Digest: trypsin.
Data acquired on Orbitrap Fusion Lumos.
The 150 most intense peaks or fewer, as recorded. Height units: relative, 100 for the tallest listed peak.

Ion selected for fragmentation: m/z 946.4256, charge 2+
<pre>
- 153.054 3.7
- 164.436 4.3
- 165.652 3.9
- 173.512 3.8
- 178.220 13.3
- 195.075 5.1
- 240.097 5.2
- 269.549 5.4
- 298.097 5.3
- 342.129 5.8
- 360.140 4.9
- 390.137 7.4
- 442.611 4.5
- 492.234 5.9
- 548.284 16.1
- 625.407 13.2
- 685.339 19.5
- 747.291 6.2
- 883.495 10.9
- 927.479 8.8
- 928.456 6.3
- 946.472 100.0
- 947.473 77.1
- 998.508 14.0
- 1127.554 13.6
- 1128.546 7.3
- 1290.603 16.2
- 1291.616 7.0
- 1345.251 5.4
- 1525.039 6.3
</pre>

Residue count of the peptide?
Peptide length = 15 residues.

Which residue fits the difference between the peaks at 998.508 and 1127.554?
The observed gap, 129.046, agrees with the residue mass of glutamate (E), 129.043.

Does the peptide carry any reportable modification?
Yes, namely carbamidomethylation on C12.

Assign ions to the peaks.
548.284 [y4], 685.339 [y5 +H], 927.479 [y7 +EI], 998.508 [y8 +A], 1127.554 [y9 +E], 1290.603 [y10 +Y], 360.140 [b3 +ETE], 342.129 [b3-H2O], 747.291 [b6-H2O], 298.097 [int(HC[Carbamidomethyl])], 1291.616 [y10 13C]

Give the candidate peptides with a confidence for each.
ETEQNYEAEIHC[Carbamidomethyl]LQK (0.99)

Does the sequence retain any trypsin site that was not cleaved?
None.